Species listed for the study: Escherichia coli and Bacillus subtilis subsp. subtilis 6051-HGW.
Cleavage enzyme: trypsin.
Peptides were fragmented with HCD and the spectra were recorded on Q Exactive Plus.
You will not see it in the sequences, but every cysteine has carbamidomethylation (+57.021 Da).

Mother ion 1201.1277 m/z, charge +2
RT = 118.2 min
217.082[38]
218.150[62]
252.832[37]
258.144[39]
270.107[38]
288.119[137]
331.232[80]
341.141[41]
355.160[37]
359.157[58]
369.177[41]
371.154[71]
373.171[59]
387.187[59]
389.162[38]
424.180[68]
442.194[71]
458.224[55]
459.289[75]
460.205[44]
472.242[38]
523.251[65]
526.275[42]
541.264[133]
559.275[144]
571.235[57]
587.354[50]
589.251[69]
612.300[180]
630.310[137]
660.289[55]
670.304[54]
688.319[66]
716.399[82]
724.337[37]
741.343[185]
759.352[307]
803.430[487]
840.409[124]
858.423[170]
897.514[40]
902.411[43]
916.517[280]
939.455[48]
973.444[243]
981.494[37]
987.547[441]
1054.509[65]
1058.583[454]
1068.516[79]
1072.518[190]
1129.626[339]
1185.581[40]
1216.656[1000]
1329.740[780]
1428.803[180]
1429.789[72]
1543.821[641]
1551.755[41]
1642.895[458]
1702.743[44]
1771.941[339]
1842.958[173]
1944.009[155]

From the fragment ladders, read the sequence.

The 2+ precursor at m/z 1201.1277 corresponds to a neutral mass of 2400.241 Da.

Stepping through the y ions from the C-terminus, beginning from water plus a proton (19.018):
y2 218.150: +199.132 = tentatively A + K, order unknown
y3 331.232: +113.082 = L/I
y4 459.289: +128.057 = Q
y5 587.354: +128.065 = Q
y6 716.399: +129.045 = E
y7 803.430: +87.031 = S
y8 916.517: +113.087 = L/I
y9 987.547: +71.030 = A
y10 1058.583: +71.036 = A
y11 1129.626: +71.043 = A
y12 1216.656: +87.030 = S
y13 1329.740: +113.084 = L/I
y14 1428.803: +99.063 = V
y15 1543.821: +115.018 = D
y16 1642.895: +99.074 = V
y17 1771.941: +129.046 = E
y18 1842.958: +71.017 = A
y19 1944.009: +101.051 = T
MH+ - last y ion: 457.24 = a gap, not read here

b ladder as read from the N-terminus, with a proton (1.007) as the base:
b(n) 258.144: +257.137 = tentatively E + K, or R + T, order unknown
b(n) 387.187: +129.043 = E
b(n) 458.224: +71.037 = A
b(n) 559.275: +101.051 = T
b(n) 630.310: +71.035 = A
b(n) 759.352: +129.042 = E
b(n) 858.423: +99.071 = V
b(n) 973.444: +115.021 = D
b(n) 1072.518: +99.074 = V

Result: <257.137>EATAEVDVLSAAALSEQQL<199.132>, incomplete where a mass is shown. Leu and Ile weigh the same, so both are written L.

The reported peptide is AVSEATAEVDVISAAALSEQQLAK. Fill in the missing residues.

257.137: AVS, 257.138 by calculation
199.132: AK, 199.132 by calculation
Peptide mass: 2400.238 Da (calculated).

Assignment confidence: 0.99
Peak labels:
- internal SE, 217.08
- y2, 218.15
- b3, 258.14
- internal SEA-H2O, 270.11
- internal SEA, 288.12
- y3, 331.23
- b4-H2O, 369.18
- internal EATA, 373.17
- b4, 387.19
- b5, 458.22
- y4, 459.29
- b6-H2O, 541.26
- b6, 559.28
- y5, 587.35
- b7-H2O, 612.30
- b7, 630.31
- y6, 716.40
- b8-H2O, 741.34
- b8, 759.35
- y7, 803.43
- b9-H2O, 840.41
- b9, 858.42
- y8, 916.52
- b10, 973.44
- y9, 987.55
- b11-H2O, 1054.51
- y10, 1058.58
- b11, 1072.52
- y11, 1129.63
- b12, 1185.58
- y12, 1216.66
- y13, 1329.74
- y14, 1428.80
- y15, 1543.82
- y16, 1642.90
- y17, 1771.94
- y18, 1842.96
- y19, 1944.01